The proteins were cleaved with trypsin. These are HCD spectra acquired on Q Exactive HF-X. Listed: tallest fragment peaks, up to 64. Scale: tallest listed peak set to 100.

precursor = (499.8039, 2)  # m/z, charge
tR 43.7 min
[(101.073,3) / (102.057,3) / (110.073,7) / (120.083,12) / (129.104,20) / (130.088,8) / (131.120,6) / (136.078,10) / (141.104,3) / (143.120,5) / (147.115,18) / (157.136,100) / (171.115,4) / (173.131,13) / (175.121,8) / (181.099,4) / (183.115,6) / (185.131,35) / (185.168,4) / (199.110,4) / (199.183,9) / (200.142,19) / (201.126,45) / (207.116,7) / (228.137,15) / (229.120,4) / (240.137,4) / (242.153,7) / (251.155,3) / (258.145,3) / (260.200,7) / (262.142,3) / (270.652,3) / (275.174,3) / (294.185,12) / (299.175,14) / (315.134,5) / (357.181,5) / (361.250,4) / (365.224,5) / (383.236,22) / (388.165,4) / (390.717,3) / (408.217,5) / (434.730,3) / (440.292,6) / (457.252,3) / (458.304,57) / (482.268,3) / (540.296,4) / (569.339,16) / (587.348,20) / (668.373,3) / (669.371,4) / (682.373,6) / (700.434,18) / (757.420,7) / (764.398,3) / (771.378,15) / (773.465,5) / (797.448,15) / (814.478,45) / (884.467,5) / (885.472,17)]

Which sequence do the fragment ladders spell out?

Precursor: m/z 499.8039; charge: 2+; neutral mass: 997.593 Da.

Here is the y series, read from the C-terminus and starting from water plus a proton (19.018):
y1 147.115: +128.097 = K
y2 260.200: +113.085 = L/I
y3 361.250: +101.050 = T
y4 458.304: +97.054 = P
y5 587.348: +129.044 = E
y6 700.434: +113.086 = L/I
y7 814.478: +114.044 = N
MH+ - last y ion: 184.12 = tentatively A + L/I, order unknown

b series, N-terminal residue first, counted from a proton (1.007):
b2 185.131: +184.124 = tentatively A + L/I, order unknown
b3 299.175: +114.044 = N

So far the sequence reads [184.124 Da]NLEPTLK, with masses in place of the unread parts. Any L could be I.

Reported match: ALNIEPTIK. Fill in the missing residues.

184.124 = AL (calculated 184.121)
Its calculated mass is 997.581 Da, and the precursor gives 997.593.

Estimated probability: 99%
Marked peaks: {"imm. E": 102.057, "y_1-H2O+": 129.104, "y_1-NH3+": 130.088, "y_1+": 147.115, "a_2+": 157.136, "int(PT-CO)": 171.115, "int(PT-H2O)": 181.099, "b_2+": 185.131, "int(PT)": 199.110, "int(LN-CO)": 200.142, "int(LN)": 228.137, "y_2+": 260.200, "b_3+": 299.175, "int(NIE)": 357.181, "y_3+": 361.250, "y_4-H2O+": 440.292, "y_4+": 458.304, "y_5-H2O+": 569.339, "y_5+": 587.348, "y_6+": 700.434, "y_7-NH3+": 797.448, "y_7+": 814.478}